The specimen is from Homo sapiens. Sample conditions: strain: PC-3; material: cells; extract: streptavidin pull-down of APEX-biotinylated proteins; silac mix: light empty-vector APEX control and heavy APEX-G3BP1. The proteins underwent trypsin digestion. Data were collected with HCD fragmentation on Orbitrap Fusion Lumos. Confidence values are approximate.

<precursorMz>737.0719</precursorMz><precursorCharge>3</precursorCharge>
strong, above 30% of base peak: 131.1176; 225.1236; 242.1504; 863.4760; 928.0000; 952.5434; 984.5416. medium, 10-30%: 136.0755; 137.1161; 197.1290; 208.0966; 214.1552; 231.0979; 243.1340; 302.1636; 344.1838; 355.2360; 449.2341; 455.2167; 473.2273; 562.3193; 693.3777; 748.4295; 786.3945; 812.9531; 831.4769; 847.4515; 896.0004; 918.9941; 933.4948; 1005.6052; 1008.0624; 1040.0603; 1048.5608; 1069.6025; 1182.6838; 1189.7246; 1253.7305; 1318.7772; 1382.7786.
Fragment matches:
y1-H2O: 137.12
a2: 214.16
b2-NH3: 225.12
int. ET: 231.10
b2: 242.15
int. LE: 243.13
y2: 302.16
int. LET: 344.18
b3: 355.24
y3: 449.23
int. LETE: 473.23
y4: 562.32
y12++: 748.43
y13++: 812.95
y14-CH4SO++: 831.48
y14++: 863.48
y15-CH4SO++: 896.00
y15-H2O++: 918.99
y15++: 928.00
y7: 933.49
y16-CH4SO++: 952.54
y16++: 984.54
y8-CH4SO: 1005.61
y17-NH3++: 1040.06
y17++: 1048.56
y8: 1069.60
y9: 1182.68
y10-CH4SO: 1189.72
y10: 1253.73
y11-CH4SO: 1318.78
y11: 1382.78
Candidates, best first:
1. LQLETEIEALK(+8.01)EELLFM(+15.99)K(+8.01) (confidence 99%)
Modifications: a heavy SILAC label on K11, oxidation on M17 and a heavy SILAC label on K18
Molecular formula: C87[13C]12H165N17[15N]4O32S
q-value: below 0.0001
Protein match: Keratin, type I cytoskeletal 18 (KRT18, P05783)
Position in protein: 197-214
Observed mass: 2208.194 Da
Residues the ladder does not order: E12-L14, M17-K18